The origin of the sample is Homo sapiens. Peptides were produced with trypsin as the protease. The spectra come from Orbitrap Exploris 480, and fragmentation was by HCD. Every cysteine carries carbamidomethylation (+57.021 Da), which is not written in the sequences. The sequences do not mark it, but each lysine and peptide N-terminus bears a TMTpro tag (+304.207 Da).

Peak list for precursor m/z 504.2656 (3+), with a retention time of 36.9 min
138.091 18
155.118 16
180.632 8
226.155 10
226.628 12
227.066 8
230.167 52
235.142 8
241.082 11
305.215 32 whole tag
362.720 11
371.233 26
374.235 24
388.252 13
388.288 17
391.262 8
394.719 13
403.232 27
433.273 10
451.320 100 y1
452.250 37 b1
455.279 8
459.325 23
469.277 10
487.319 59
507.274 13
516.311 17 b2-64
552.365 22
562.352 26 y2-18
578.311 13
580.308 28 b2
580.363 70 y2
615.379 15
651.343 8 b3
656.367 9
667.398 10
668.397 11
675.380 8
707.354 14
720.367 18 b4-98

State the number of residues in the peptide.
The peptide is 7 residues long.

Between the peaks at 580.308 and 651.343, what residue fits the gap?
Here the gap is 71.035, a match for alanine (A) with its residue mass of 71.037.

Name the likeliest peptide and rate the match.
M(ox)QAS(ph)IEK
Confidence: 0.99
Runners-up: none close

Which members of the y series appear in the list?
y1 and y2.

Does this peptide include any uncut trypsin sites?
There are none.

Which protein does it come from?
Nucleophosmin (NPM1, P06748), residues 251 to 257.

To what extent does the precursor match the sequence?
By calculation the m/z is 504.2659, which means an error of -0.6 ppm.